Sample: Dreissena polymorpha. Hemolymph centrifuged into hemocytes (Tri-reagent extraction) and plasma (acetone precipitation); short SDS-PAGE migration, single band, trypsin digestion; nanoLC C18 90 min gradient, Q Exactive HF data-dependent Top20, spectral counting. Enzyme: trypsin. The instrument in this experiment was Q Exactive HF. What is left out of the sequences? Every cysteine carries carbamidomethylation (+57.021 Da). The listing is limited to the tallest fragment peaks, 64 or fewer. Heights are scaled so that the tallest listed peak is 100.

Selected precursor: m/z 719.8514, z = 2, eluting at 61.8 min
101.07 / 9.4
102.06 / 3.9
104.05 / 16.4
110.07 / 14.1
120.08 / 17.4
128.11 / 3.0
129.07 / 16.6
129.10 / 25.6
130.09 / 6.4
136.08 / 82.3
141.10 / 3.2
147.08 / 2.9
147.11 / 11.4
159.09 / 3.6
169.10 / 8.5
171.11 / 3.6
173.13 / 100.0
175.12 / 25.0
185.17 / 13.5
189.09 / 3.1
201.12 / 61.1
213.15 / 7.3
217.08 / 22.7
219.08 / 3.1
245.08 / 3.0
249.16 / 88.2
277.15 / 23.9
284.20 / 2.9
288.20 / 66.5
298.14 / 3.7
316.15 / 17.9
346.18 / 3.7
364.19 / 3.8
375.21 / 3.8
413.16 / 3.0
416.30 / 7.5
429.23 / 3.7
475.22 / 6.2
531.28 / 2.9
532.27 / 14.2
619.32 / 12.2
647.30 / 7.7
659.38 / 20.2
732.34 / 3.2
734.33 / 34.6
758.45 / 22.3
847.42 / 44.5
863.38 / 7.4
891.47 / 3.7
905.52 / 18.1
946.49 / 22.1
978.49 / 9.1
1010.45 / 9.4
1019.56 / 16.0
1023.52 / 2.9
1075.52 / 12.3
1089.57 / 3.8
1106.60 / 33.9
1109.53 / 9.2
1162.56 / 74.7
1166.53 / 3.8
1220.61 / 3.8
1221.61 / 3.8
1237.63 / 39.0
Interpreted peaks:
mz,ion
175.12,y1
288.20,y2
532.27,y4
647.30,y5
734.33,y6
847.42,y7
946.49,y8
1075.52,y9
1162.56,y10
277.15,b2
364.19,b3
346.18,b3-18
475.22,b4-18
249.16,a2
173.13,internal-IS-28
189.09,internal-SE-28
201.12,internal-IS
217.08,internal-SE
245.08,internal-DE
298.14,internal-SEV-18
316.15,internal-SEV
429.23,internal-ISEV
102.06,imm(E)
136.08,imm(Y)
Proposed peptides:
- YISEVLSDEDIR - 90%
Elemental formula: C62H99N15O24
Calculated monoisotopic mass: 1437.6987 Da
Precursor error: -7.3 ppm
Explained intensity: 64%
Bonds covered: 9 of 11
Protein: Phosphotransferase (DPMN_066705, A0A9D3YWT8)
Residues: 400-411
Precursor neutral mass: 1437.688 Da
Order not fixed by the main ion series: Y1-I2, E9-D10